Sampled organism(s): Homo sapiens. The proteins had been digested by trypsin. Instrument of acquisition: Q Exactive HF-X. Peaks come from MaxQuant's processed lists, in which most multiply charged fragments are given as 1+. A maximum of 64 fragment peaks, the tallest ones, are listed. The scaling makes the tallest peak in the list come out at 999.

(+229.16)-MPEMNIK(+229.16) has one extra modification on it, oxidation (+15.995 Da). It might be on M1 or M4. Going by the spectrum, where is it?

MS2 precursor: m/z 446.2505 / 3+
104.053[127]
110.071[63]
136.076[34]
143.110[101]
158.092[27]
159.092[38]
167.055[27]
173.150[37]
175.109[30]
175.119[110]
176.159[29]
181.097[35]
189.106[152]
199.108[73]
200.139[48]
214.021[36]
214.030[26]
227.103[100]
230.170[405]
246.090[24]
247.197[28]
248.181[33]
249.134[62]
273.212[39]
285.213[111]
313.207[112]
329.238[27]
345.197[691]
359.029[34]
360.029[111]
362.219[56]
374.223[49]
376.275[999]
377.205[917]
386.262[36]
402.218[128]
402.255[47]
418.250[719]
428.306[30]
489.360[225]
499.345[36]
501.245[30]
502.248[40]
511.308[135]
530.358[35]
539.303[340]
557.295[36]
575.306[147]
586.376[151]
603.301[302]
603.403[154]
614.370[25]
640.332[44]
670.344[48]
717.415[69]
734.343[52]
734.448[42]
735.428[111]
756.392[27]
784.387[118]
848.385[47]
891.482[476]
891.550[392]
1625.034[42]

Checked against b(1) at 377.205, b(3) at 603.301 and y(4) at 734.448: M1 fits, no fit for M4. The answer is M1, corresponding to (+229.16)-M(+15.99)PEMNIK(+229.16).

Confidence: very strong, 99%
Peak assignments: y(1) at 376.28, b(1) at 377.21, tag ion at 230.17, b(3)-64 at 539.30, b(3) at 603.30, y(2) at 489.36, y(3) at 603.40, y(3)-17 at 586.38, a(3) at 575.31, imm. M at 104.05, b(5)-64 at 784.39, y(4)-17 at 717.42, b(4) at 734.34, b(4)-64 at 670.34, b(5) at 848.39, y(4) at 734.45